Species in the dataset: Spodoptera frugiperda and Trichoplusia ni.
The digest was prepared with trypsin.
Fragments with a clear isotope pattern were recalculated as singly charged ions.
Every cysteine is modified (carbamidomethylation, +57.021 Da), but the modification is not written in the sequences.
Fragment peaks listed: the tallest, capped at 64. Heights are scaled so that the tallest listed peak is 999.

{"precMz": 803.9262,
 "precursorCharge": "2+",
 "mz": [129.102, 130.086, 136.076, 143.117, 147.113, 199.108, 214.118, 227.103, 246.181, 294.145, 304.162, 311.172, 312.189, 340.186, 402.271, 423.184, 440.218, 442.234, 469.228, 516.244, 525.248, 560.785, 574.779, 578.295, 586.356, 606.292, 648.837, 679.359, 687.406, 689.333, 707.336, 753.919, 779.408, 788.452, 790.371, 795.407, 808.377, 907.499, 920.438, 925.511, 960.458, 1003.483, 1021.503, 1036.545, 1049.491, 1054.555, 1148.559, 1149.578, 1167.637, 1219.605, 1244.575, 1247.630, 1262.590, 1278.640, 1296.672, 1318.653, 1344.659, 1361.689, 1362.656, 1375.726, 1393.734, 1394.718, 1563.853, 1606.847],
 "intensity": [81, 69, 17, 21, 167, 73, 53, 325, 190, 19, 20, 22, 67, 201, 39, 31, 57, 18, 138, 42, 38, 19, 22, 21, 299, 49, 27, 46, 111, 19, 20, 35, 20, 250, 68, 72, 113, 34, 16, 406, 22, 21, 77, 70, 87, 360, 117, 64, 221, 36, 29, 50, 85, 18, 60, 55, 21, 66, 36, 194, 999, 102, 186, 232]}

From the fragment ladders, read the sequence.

The precursor at m/z 803.9262, charge 2+, has a neutral mass of 1605.838 Da.

y ladder from the C-terminus, baseline water + proton = 19.018:
y1 147.113: +128.095 = K
y2 246.181: +99.068 = V
y? 402.271: +156.090 = a gap that fits R, or G + V (order open)
y? 586.356: +184.085 = a gap that fits P + S (order open)
y? 687.406: +101.050 = T
y? 788.452: +101.046 = T
y? 925.511: +137.059 = H
y? 1054.555: +129.044 = E
y? 1167.637: +113.082 = L/I
y? 1296.672: +129.035 = E
y? 1393.734: +97.062 = P
MH+ minus the last y ion: 213.11 = a gap that fits G + R, or N + V (order open)

b series from the N-terminal end, starting value H+ (1.007):
b2 214.118: +213.111 = a gap that fits G + R, or N + V (order open)
b3 311.172: +97.054 = P
b4 440.218: +129.046 = E
b? 920.438: +480.220 = a stretch that the mass alone does not identify
b? 1021.503: +101.065 = T
b? 1262.590: +241.087 = a stretch that the mass alone does not identify
What is left from the last b ion to MH+ less water: 326.24 = a stretch that the mass alone does not identify

Joining the ladders at b 1262.590 and y 402.271: 57.01 = G
Joining the ladders at b 1262.590 and y 246.181: 99.08 = V

Reading, N- to C-terminus: (213.111 Da)PELEHTT(184.085 Da)GVVK (unresolved stretches are given as masses). Read L as L or I.

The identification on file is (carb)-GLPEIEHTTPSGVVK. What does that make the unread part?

(carb)-GL weighs 213.111, for the gap of 213.111.
PS weighs 184.085, for the gap of 184.085.
Total: 1605.836 Da calculated, 1605.838 Da from the precursor.

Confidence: highly likely, 85%
Peak annotations:
129.10	y1-H2O
130.09	y1-NH3
147.11	y1
199.11	int TP
214.12	b2
227.10	int PE
246.18	y2
311.17	b3
340.19	int LPE
402.27	y4
440.22	b4
469.23	int PEIE
586.36	y6
606.29	int PEIEH
648.84	y12²⁺
687.41	y7
707.34	int PEIEHT
753.92	y14²⁺
788.45	y8
795.41	precursor-NH3²⁺
907.50	y9-H2O
920.44	b8
925.51	y9
1003.48	b9-H2O
1021.50	b9
1036.55	y10-H2O
1054.56	y10
1167.64	y11
1244.58	b12-H2O
1262.59	b12
1296.67	y12
1361.69	b13
1375.73	y13-H2O
1393.73	y13
1606.85	precursor